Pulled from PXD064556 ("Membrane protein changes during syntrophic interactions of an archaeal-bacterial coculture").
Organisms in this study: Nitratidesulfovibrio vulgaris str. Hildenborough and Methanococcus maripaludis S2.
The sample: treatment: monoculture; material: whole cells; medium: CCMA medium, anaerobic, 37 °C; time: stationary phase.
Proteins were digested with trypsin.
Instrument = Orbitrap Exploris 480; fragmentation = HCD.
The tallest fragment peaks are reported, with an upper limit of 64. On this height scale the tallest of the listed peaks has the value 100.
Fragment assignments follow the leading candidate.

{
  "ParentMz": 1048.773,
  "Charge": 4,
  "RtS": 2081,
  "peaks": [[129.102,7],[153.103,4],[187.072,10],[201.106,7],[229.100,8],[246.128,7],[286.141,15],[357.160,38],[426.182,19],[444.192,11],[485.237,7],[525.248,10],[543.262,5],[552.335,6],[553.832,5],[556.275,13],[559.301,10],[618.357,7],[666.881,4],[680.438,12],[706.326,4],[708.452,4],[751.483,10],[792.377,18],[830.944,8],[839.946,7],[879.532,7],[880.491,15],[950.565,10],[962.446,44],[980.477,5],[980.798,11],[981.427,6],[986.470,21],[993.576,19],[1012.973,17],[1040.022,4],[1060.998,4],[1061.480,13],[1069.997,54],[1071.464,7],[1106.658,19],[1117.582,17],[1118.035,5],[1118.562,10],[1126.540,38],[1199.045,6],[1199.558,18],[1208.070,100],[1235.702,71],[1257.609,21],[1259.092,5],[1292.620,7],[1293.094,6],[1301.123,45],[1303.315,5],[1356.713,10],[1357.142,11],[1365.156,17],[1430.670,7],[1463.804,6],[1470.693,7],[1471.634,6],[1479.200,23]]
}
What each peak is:
| m/z | ion |
|---|---|
| 559.301 | y(4) |
| 1117.582 | y(9) |
| 792.377 | y(13)++ |
| 962.446 | y(16)++ |
| 1012.973 | y(17)++ |
| 1069.997 | y(18)++ |
| 1126.540 | y(19)++ |
| 1208.070 | y(20)++ |
| 1257.609 | y(21)++ |
| 1301.123 | y(22)++ |
| 1365.156 | y(23)++ |
| 1430.670 | y(24)++ |
| 1479.200 | y(25)++ |
| 986.470 | y(25)+++ |
| 187.072 | b(2) |
| 286.141 | b(3) |
| 485.237 | b(5) |
| 556.275 | b(6) |
| 880.491 | b(9) |
| 993.576 | b(10) |
| 1106.658 | b(11) |
| 553.832 | b(11)++ |
| 1235.702 | b(12) |
| 618.357 | b(12)++ |
| 666.881 | b(13)++ |
| 1463.804 | b(14) |
| 839.946 | b(16)++ |
| 1060.998 | y(18)-H2O++ |
| 1061.480 | y(18)-NH3++ |
| 1118.035 | y(19)-NH3++ |
| 1199.558 | y(20)-NH3++ |
| 1292.620 | y(22)-NH3++ |
| 1470.693 | y(25)-NH3++ |
| 830.944 | b(16)-H2O++ |
| 201.106 | PM-CO internal |
| 229.100 | PM internal |
| 357.160 | PMQ internal |
| 444.192 | PMQS internal |
| 543.262 | PMQSV internal |
| 706.326 | PMQSVY internal |
Best candidate: DAVAQAKPVLLEPMQSVYINTPQDYMGDGMKEINNRR (0.99)
PTMs: none; Molecular formula: C180H291N51O58S3; Explained intensity: 80%; From protein: Elongation factor 2 (fusA, Q6LXI2); Observed mass: 4191.063 Da; Order not fixed by the main ion series: D1-A2, A4-Q5, K7-V9, P22-D24, Y25-D28, G29-I33, N34-R37